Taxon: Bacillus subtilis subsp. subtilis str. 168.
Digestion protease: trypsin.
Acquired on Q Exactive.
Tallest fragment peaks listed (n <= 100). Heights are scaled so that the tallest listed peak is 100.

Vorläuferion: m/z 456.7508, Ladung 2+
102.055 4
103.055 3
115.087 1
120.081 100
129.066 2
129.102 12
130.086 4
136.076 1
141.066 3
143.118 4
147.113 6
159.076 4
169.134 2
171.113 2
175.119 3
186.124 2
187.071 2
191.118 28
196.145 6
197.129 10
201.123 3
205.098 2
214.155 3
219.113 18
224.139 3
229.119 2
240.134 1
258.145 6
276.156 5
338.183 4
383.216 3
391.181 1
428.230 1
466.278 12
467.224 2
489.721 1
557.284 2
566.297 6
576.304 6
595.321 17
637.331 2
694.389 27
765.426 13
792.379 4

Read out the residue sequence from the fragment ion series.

With m/z 456.7508 and charge 2+, the precursor has a neutral mass of 911.487 Da.

The y-ion series, read from the C-terminus, with a start of 19.018 (water plus a proton):
y1 147.113: +128.095 = K
y3 466.278: +319.165 = possibly R + Y
y4 595.321: +129.043 = E
y5 694.389: +99.068 = V
y6 765.426: +71.037 = A
From the last y ion up to MH+: 147.07 = F

The steps fix FAVE<319.165>K, where a mass stands for residues that they leave open.

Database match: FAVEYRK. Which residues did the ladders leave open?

319.165: YR, 319.164 by calculation
Whole peptide: calculated 911.487 Da, measured 911.487.

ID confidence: 99%
Peak assignments: 102.055 (E immonium), 120.081 (F immonium), 129.102 (y1-H2O), 130.086 (y1-NH3), 136.076 (Y immonium), 143.118 (internal-AV-CO), 147.113 (y1), 171.113 (internal-AV), 191.118 (a2), 201.123 (internal-VE-CO), 219.113 (b2), 229.119 (internal-VE), 383.216 (y6++), 466.278 (y3), 595.321 (y4), 694.389 (y5), 765.426 (y6)